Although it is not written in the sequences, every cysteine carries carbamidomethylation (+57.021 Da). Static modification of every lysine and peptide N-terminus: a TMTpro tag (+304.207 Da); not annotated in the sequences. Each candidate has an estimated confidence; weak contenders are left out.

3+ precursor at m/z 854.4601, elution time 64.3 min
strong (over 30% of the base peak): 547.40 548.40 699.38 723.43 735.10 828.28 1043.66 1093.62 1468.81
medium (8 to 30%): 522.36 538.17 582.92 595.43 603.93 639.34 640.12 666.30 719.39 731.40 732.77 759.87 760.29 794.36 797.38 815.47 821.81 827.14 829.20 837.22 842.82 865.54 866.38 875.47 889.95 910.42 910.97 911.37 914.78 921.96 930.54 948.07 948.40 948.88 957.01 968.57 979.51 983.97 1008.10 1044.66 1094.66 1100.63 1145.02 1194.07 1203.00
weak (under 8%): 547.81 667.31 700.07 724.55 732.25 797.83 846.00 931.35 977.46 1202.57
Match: ASAEGPLLGPEAAPSGEGAGSK
Chance of being right: 0.90
Molecular formula: C98[13C]14H183N25[15N]4O38 | Theoretical neutral mass: 2560.3630 Da | Error: -1.8 ppm
What each peak is: [(595.43, "y3 +GSK"), (666.30, "y4 +A"), (723.43, "y5 +G"), (1093.62, "y9"), (547.40, "y9++"), (582.92, "y10++ +A"), (731.40, "y13++ +PEA"), (759.87, "y14++ +G"), (930.54, "b7"), (1043.66, "b8 +L"), (1100.63, "b9 +G"), (699.38, "b12++ +PEA"), (1468.81, "b13 +A"), (735.10, "b13++"), (827.14, "b15++ +PS"), (983.97, "b19++"), (979.51, "y8-NH3"), (910.97, "b17-H2O++"), (667.31, "y4 isotope"), (724.55, "y5 isotope"), (931.35, "b7 isotope"), (1044.66, "b8 isotope"), (1094.66, "y9 isotope")]

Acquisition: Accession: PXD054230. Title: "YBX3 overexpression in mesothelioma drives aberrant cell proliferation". organism=Homo sapiens. Recorded for this sample: material: cultured cells; mixed conditions: mesothelioma patient-derived cell lines 7T, 8T, 13T and healthy primary control cells. Digestion enzyme: trypsin. Instrument: Orbitrap Fusion Lumos, CID. Fragment masses are of low resolution, good to about 0.5 m/z.